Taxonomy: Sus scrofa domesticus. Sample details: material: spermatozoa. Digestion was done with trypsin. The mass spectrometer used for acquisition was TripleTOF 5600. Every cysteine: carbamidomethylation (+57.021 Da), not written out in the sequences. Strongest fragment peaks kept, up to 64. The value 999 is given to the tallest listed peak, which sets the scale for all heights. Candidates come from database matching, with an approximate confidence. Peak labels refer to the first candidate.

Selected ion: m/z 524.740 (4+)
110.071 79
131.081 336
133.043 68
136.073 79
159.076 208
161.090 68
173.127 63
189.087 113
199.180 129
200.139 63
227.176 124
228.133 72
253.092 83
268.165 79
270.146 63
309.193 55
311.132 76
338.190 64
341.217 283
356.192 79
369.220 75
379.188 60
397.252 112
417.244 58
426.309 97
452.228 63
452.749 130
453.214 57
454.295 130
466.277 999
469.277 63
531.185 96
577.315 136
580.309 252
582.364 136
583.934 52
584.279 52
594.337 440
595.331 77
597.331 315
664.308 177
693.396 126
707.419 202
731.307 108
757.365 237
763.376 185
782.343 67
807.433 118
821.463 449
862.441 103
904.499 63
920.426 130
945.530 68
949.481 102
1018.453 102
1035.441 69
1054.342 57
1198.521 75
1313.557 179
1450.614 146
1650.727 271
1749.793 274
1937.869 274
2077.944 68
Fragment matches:
397.252: y3
597.331: y5
757.365: y6
379.188: y6^2
920.426: y7
1035.441: y8
1198.521: y9
1313.557: y10
1450.614: y11
782.343: y12^2
1650.727: y13
1749.793: y14
583.934: y14^3
1937.869: y16
159.076: b2
580.309: y5-17
131.081: a2
531.185: internal HDYD
110.071: immonium H
133.043: immonium C(cam)
136.073: immonium Y
Best hit: SASTVSIHDYDYCAEHLK
Chance of being right: 99%
Modified residues: only the fixed ones | Formula: C90H134N24O32S | Theoretical neutral mass: 2094.9317 Da | Backbone bonds with an ion: 12 of 17 | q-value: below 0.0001